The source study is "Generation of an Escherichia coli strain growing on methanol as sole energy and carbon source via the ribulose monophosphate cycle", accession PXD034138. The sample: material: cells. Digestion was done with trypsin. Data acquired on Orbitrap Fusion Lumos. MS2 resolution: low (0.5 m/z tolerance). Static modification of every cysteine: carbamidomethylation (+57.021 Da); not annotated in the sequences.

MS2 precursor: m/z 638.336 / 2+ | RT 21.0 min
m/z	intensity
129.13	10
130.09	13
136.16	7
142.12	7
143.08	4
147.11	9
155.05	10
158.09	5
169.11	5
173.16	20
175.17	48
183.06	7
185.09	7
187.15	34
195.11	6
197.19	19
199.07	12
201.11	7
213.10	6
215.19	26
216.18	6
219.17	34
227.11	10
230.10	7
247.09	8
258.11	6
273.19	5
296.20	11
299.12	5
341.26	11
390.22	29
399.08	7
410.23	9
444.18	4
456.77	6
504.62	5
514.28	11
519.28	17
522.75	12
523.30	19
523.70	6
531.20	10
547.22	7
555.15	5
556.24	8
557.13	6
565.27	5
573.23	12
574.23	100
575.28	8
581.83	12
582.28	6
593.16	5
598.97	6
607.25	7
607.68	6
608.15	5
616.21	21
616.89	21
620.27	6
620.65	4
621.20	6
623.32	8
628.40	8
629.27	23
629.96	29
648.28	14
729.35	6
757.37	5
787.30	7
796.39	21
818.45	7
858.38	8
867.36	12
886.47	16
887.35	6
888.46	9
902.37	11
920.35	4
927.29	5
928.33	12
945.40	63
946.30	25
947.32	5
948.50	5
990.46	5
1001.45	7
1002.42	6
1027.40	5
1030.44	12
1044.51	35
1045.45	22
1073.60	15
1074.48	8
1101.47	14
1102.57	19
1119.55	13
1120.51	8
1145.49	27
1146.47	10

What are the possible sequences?
ITVGTREESQR
Probability: 0.99

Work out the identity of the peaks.
y1-NH3+ = 158.09 | y1+ = 175.17 | a2+ = 187.15 | b2-H2O+ = 197.19 | b2+ = 215.19 | b3-H2O+ = 296.20 | y3+ = 390.22 | y4+ = 519.28 | y9++ = 531.20 | y10++ = 581.83 | b6+ = 628.40 | precursor-H2O++ = 629.27 | y5+ = 648.28 | b7+ = 757.37 | y6-NH3+ = 787.30 | b8+ = 886.47 | y7-NH3+ = 888.46 | y8-NH3+ = 945.40 | y8-NH3+ iso1 = 946.30 | y9-NH3+ = 1044.51 | y9-NH3+ iso1 = 1045.45 | a10+ = 1073.60 | b10+ = 1101.47